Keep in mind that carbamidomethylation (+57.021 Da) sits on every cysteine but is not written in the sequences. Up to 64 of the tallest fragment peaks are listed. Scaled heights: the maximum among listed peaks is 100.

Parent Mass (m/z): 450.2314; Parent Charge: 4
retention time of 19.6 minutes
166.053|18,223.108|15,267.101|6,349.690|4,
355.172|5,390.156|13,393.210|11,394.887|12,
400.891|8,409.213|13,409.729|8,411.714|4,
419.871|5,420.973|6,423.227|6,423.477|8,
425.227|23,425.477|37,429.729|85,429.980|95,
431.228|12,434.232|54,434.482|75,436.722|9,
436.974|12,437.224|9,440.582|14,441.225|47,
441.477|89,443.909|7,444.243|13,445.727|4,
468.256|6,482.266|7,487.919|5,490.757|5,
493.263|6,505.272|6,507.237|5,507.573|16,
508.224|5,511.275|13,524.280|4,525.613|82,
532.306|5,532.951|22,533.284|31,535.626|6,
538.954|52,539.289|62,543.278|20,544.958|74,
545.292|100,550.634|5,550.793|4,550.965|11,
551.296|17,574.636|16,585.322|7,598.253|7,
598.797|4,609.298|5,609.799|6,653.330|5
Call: AQRHSELIKHFPSTM(+15.99)
Estimated probability: 99%
Modifications: oxidation on M15
Molecular formula: C78H124N24O23S
Error: -1.5 ppm
Intensity explained: 30%
Cleavages seen: 9 of 14
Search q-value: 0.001
Cleavage: one end was not made by the enzyme
Order taken from the database: A1-H4, S5-E6, F11-P12
Assignments: 545.292 y9++ | 434.482 p-CH4SO++++ M+1 | 544.958 b14+++ | 434.232 p-CH4SO++++ | 166.053 y1+ | 511.275 b13+++ | 400.891 b10+++ | 598.253 y5+ | 482.266 b12+++ | 468.256 b8++ | 267.101 y2+ | 493.263 b4+ | 532.306 b9++ | 653.330 y11++ | 355.172 b6++ | 445.727 p-H2O++++ | 411.714 b7++

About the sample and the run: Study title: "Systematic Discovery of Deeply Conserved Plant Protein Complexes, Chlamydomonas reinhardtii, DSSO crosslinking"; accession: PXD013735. Sample species: Chlamydomonas reinhardtii. Sample conditions: run type: fraction series; strain: UTEX 90; material: whole-cell native extract; treatment: DSSO crosslinking (0.5 mM, 1 hour); extract: size exclusion chromatography fraction of native extract; fraction: SEC fraction 19. Proteolysis was carried out with chymotrypsin. Precursors were fragmented using CID; instrument: Orbitrap Fusion Lumos.